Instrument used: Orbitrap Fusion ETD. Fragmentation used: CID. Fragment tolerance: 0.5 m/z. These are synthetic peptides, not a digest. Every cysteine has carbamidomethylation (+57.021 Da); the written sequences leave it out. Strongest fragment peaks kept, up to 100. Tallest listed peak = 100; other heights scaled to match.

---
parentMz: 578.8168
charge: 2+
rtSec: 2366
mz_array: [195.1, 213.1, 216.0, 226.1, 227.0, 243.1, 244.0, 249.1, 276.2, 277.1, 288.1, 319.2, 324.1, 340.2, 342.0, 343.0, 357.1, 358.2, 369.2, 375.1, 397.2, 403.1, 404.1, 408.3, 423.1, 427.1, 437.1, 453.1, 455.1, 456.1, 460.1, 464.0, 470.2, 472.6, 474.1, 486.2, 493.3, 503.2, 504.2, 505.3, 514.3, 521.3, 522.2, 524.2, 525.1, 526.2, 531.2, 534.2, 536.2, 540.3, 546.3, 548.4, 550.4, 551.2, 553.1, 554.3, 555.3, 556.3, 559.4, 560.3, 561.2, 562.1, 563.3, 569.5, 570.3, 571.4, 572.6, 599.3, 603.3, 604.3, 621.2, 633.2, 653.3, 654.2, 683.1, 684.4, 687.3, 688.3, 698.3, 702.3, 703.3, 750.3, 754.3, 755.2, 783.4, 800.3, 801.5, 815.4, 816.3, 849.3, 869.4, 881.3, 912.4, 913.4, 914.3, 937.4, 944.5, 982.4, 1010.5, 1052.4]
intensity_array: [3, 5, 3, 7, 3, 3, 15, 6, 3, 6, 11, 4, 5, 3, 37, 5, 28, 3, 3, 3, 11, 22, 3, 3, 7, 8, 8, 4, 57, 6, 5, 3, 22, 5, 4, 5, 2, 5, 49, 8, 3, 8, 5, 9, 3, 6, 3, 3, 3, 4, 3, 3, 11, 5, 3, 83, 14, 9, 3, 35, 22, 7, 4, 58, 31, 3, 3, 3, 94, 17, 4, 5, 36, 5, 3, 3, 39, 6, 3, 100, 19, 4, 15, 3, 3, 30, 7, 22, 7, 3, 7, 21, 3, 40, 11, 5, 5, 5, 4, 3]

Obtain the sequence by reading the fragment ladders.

The precursor sits at m/z 578.8168 with charge 2+, so the neutral mass is 1155.619 Da.

y fragments, read from the C-terminus, starting with one water and one proton (19.018):
y2 288.1: +269.1 = possibly L/I + R (order not shown)
y3 403.1: +115.0 = D
y4 504.2: +101.1 = T
y5 603.3: +99.1 = V
y6 702.3: +99.0 = V
y7 815.4: +113.1 = L/I
y8 944.5: +129.1 = E
Last y ion to MH+: 212.1 = possibly D + P, or L/I + V (order not shown)

b series read N-terminus first; origin at a proton (1.007):
b2 213.1: +212.1 = possibly D + P, or L/I + V (order not shown)
b3 342.0: +128.9 = E
b4 455.1: +113.1 = L/I
b5 554.3: +99.2 = V
b6 653.3: +99.0 = V
b7 754.3: +101.0 = T
b8 869.4: +115.1 = D
b9 982.4: +113.0 = L/I
Subtract the last b ion from the whole peptide (MH+, less water): 156.2 = R

What the steps support is [gap 212.1]ELVVTDLR; they leave the rest open. L stands for leucine or isoleucine, which have the same mass.

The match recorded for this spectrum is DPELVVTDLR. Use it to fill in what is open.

212.1: DP, 212.080 by calculation
Total: 1155.614 Da calculated, 1155.619 Da from the precursor.

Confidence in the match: 99%
What each peak is:
288.1 y2
403.1 y3
504.2 y4
603.3 y5
702.3 y6
815.4 y7
944.5 y8
521.3 y9²⁺
213.1 b2
342.0 b3
455.1 b4
554.3 b5
653.3 b6
754.3 b7
869.4 b8
982.4 b9
486.2 y4-H2O
684.4 y6-H2O
195.1 b2-H2O
324.1 b3-H2O
437.1 b4-H2O
536.2 b5-H2O
427.1 a4
569.5 prec-H2O²⁺
404.1 y3+i
456.1 b4+i
505.3 y4+i
555.3 b5+i
604.3 y5+i
654.2 b6+i
703.3 y6+i
755.2 b7+i
816.3 y7+i